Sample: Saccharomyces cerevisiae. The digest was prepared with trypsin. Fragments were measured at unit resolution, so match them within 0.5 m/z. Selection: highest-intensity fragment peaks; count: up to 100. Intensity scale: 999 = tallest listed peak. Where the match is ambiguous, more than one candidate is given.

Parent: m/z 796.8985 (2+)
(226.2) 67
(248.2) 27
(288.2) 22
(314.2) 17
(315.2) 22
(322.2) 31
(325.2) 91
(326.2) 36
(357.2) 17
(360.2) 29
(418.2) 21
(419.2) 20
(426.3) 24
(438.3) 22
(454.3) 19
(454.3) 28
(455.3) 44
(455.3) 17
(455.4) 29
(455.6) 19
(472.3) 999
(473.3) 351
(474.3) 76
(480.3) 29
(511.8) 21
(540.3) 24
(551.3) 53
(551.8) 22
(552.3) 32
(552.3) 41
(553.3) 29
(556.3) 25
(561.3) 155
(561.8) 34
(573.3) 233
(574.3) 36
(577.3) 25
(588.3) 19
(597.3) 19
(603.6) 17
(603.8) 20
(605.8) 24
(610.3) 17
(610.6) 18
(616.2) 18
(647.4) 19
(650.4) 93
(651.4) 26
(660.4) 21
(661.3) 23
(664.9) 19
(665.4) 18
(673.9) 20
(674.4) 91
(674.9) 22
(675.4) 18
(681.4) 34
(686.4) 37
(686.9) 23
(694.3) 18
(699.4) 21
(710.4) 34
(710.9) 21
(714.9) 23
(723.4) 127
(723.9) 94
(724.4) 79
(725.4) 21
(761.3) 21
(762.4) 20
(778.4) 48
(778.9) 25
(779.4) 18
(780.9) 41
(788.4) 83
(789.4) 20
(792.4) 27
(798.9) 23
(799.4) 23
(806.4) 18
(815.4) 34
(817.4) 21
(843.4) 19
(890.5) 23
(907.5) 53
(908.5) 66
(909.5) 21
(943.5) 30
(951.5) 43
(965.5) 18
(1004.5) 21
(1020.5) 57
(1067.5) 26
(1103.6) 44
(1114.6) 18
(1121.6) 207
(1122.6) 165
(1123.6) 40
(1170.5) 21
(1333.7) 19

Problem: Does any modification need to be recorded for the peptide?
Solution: No modifications to list.

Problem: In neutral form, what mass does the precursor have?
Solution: The expression (m/z − 1.00728) × 2 evaluates to 1591.782 Da.

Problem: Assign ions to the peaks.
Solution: [(472.3, "y4"), (573.3, "y5"), (686.4, "y6"), (815.4, "y7"), (943.5, "y8"), (551.3, "b5"), (650.4, "b6"), (778.4, "b7"), (907.5, "b8"), (1020.5, "b9"), (1121.6, "b10"), (561.3, "b10^2+"), (455.3, "y4-NH3"), (556.3, "y5-NH3"), (890.5, "b8-NH3"), (1103.6, "b10-H2O"), (723.4, "b13^2+ or y13-H2O^2+"), (473.3, "y4 isotope"), (574.3, "y5 isotope"), (651.4, "b6 isotope"), (1122.6, "b10 isotope")]

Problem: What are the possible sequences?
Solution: EVAHNVQELTPQVE [near certain, 99%]

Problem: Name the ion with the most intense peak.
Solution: The signal at m/z 472.3 corresponds to y4, namely the last 4 residues (PQVE), charge 1+.

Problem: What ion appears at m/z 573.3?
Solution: m/z 573.3 corresponds to y5, i.e. the last 5 residues (TPQVE), charge 1+.